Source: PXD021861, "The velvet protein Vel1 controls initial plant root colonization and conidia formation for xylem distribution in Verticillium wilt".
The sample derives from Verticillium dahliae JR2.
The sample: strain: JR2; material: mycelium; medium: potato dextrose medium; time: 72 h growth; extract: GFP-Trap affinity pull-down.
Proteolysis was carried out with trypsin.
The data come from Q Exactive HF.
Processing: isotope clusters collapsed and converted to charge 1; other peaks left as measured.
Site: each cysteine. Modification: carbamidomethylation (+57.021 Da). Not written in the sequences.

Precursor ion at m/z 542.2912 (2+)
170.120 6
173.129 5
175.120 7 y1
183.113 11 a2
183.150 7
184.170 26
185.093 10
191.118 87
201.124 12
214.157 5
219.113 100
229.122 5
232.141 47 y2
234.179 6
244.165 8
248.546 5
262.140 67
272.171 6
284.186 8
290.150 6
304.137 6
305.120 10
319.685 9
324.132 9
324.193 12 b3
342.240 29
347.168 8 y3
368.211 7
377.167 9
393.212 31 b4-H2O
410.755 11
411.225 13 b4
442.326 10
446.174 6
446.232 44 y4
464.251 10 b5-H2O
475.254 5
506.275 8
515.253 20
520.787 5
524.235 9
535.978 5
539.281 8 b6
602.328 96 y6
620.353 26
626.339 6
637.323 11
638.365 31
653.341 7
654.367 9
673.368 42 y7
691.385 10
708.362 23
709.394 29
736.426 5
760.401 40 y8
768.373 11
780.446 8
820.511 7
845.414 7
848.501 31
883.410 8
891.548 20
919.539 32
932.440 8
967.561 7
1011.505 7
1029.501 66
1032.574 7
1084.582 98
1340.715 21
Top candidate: [Gln->pyro-Glu]-QVLSAGVVDGR
Conf.: 0.99
Modified residues: cyclisation to pyroglutamate on the N-terminus; Error: -3.8 ppm; Bond coverage: 8 of 10; Protein match: 5-methyltetrahydropteroyltriglutamate--homocysteine S-methyltransferase (BJF96_g7492, A0A2J8FR33); Location: 287-297; Species: Verticillium dahliae